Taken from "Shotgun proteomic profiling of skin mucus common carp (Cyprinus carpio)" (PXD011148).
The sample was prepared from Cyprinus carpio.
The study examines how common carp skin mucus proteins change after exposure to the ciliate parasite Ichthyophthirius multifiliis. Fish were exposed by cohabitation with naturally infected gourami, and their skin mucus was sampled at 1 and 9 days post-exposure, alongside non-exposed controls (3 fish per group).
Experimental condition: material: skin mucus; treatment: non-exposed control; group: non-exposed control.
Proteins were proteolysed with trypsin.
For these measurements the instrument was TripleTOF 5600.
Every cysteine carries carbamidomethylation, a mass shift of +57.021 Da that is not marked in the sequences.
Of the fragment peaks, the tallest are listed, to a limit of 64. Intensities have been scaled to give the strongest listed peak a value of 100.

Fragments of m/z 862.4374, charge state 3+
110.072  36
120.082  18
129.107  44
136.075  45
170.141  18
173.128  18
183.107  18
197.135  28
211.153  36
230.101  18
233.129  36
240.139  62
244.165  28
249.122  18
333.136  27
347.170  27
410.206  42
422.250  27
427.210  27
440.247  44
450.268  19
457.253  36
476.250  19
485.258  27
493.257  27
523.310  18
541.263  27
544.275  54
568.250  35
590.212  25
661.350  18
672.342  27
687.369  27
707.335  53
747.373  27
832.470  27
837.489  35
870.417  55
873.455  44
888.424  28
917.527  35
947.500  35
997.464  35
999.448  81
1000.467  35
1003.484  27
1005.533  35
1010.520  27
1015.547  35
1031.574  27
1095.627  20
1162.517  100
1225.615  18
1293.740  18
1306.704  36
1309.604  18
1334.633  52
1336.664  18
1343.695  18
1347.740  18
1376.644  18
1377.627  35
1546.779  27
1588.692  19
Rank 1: M[Oxidation]LNVGVLQPAAVTIYEYYSPNAR - probable, 90%
Error: -3.6 ppm
Explained intensity: 28%
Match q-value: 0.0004
Measured neutral mass: 2584.290 Da
Order not fixed by the main ion series: M1-A10, A11-V12, T13-I14, P20-R23
Labelled peaks:
- 1162.517: y9
- 999.448: y8
- 870.417: y7
- 544.275: y5
- 707.335: y6
- 136.075: imm(Y)
- 440.247: int(PAAVT)
- 233.129: a2
- 457.253: y4
- 347.170: a3
- 1546.779: y13
- 1376.644: y11